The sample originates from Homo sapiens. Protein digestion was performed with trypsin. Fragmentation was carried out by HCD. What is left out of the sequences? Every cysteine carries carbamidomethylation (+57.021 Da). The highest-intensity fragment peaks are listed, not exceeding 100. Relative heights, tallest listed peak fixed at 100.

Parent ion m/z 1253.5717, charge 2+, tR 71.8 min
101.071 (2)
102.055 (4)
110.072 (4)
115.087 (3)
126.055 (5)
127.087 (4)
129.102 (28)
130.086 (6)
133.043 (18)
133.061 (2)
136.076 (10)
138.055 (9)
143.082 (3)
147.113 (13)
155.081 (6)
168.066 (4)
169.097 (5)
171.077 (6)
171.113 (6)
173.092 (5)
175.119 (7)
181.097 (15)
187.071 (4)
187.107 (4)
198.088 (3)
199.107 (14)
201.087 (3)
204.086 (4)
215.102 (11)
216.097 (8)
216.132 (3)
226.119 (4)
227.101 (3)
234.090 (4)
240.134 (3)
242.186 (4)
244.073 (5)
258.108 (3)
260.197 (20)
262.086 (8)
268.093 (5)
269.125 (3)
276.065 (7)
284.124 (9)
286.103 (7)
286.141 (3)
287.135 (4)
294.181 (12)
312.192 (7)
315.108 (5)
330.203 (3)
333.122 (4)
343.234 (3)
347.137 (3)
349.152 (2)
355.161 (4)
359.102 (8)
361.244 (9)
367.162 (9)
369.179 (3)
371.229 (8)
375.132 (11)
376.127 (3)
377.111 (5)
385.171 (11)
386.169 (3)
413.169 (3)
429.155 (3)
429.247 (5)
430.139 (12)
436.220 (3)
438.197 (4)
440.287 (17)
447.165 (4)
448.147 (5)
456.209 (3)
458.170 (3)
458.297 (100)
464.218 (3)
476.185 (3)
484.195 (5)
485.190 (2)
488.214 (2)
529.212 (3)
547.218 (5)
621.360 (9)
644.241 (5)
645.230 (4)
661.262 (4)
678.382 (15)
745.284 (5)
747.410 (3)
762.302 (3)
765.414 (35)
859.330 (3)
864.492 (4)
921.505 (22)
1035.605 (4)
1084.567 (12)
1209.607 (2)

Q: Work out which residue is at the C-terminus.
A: It is lysine (K).

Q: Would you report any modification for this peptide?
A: Yes. To be listed: carbamylation on K12.

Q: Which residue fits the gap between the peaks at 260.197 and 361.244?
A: The gap comes to 101.047. The residue that fits is threonine (T), residue mass 101.048.

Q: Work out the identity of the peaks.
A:
| m/z | ion |
|---|---|
| 147.113 | y1 +K |
| 260.197 | y2 +L |
| 361.244 | y3 +T |
| 458.297 | y4 +P |
| 621.360 | y5 +Y |
| 678.382 | y6 +G |
| 765.414 | y7 +S |
| 921.505 | y9 +GV |
| 1084.567 | y10 +Y |
| 215.102 | b2 +VD |
| 375.132 | b3 +C |
| 476.185 | b4 +T |
| 547.218 | b5 +A |
| 661.262 | b6 +N |
| 762.302 | b7 +T |
| 129.102 | y1-H2O |
| 130.086 | y1-NH3 |
| 242.186 | y2-H2O |
| 343.234 | y3-H2O |
| 440.287 | y4-H2O |
| 747.410 | y7-H2O |
| 458.170 | b4-H2O |
| 529.212 | b5-H2O |
| 745.284 | b7-NH3 |
| 859.330 | b8-NH3 |
| 187.107 | a2 |
| 347.137 | a3 |
| 155.081 | int TA-H2O |
| 171.113 | int PT-CO |
| 173.092 | int TA |
| 181.097 | int PT-H2O |
| 198.088 | int NT-H2O |
| 199.107 | int PT |
| 216.097 | int NT |
| 234.090 | int CT-CO |
| 244.073 | int CT-H2O |
| 262.086 | int CT |
| 269.125 | int TAN-H2O |
| 276.065 | int DC |
| 287.135 | int TAN |
| 294.181 | int PTL-H2O |
| 312.192 | int PTL |
| 333.122 | int CTA |
| 359.102 | int DCT-H2O |
| 376.127 | int NTC |
| 377.111 | int DCT |
| 447.165 | int CTAN |
| 448.147 | int DCTA |
| 133.043 | immonium C(cam) |
| 136.076 | immonium Y |

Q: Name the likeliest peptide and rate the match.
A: {"VDCTANTNTCNK[Carbamyl]YGVSGYPTLK": "99%"}

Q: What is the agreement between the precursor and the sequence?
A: The calculated value is m/z 1253.5705, and the resulting error is +1.0 ppm.

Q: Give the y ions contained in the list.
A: y1, y2, y3, y4, y5, y6, y7, y9 and y10.

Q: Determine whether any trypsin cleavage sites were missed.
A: No missed cleavages.